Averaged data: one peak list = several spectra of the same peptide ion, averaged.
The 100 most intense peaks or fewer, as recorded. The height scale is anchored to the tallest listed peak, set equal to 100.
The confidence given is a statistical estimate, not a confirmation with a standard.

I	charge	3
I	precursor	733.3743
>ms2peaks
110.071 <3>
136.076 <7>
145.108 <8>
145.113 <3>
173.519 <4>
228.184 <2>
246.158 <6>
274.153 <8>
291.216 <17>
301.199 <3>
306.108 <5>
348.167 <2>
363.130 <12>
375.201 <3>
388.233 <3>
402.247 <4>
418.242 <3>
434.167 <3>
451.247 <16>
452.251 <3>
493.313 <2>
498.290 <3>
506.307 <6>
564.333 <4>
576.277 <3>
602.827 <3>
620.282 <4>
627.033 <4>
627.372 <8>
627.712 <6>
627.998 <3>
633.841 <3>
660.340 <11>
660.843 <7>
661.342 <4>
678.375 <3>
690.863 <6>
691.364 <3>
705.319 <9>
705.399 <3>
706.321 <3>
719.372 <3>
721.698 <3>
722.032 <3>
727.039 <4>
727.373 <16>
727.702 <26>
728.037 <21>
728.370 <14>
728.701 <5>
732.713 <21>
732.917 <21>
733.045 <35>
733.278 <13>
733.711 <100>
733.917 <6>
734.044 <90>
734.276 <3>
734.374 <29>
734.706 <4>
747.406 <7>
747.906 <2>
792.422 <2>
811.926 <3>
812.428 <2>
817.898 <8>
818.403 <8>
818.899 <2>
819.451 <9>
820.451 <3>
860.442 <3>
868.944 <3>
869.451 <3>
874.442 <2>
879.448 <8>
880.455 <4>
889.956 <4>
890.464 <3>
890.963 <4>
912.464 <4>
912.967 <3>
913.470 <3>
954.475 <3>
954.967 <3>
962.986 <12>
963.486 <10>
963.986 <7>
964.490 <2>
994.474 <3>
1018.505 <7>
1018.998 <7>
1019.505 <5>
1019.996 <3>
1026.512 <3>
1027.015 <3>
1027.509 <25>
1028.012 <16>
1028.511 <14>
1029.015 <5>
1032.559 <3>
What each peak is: 291.22 [y1 +K[+144.1021]], 451.25 [y2 +C[+57.0215]], 564.33 [y3 +I], 678.38 [y4 +N], 792.42 [y5 +N], 879.45 [y6 +S], 994.47 [y7 +D], 633.84 [y8++ +K[+144.1021]], 690.86 [y9++ +N], 747.41 [y10++ +I], 811.93 [y11++ +E], 868.94 [y12++ +N], 912.46 [y13++ +S], 962.99 [y14++ +T], 274.15 [b1 +[+144.1021]-E], 375.20 [b2 +T], 576.28 [b4 +SN], 705.32 [b5 +E], 602.83 [b8++ +INK[+144.1021]], 660.34 [b9++ +D], 817.90 [b12++ +SNN], 874.44 [b13++ +I], 860.44 [y12-NH3++], 246.16 [a1], 727.37 [precursor-H2O+++], 727.70 [precursor-NH3+++], 388.23 [internal K[+144.1021]D], 145.11 [intact tag], 452.25 [y2 13C], 660.84 [b9++ 13C], 661.34 [b9++ 13C2], 691.36 [y9++ 13C], 706.32 [b5 13C], 728.04 [precursor-NH3+++ 13C], 728.37 [precursor-NH3+++ 13C2], 728.70 [precursor-NH3+++ 13C3], 747.91 [y10++ 13C], 812.43 [y11++ 13C], 818.40 [b12++ 13C], 818.90 [b12++ 13C2], 869.45 [y12++ 13C], 880.46 [y6 13C], 912.97 [y13++ 13C], 913.47 [y13++ 13C2], 963.49 [y14++ 13C], 963.99 [y14++ 13C2], 964.49 [y14++ 13C3]
Proposed sequence: [+144.1021]-ETSNEINK[+144.1021]DSNNIC[+57.0215]K[+144.1021]
Confidence: near certain
Competing matches: none
Mods: an iTRAQ 4-plex tag on the N-terminus, an iTRAQ 4-plex tag on K8, carbamidomethylation on C14 and an iTRAQ 4-plex tag on K15 | Chemical formula: C81[13C]9H152N25[15N]3O33S | Calculated mass: 2197.1010 Da | Matched intensity: 36% | Bond coverage: 14 of 14 | Order taken from the database: none

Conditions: Sample species: Plasmodium falciparum. For these spectra the fragmentation method was HCD.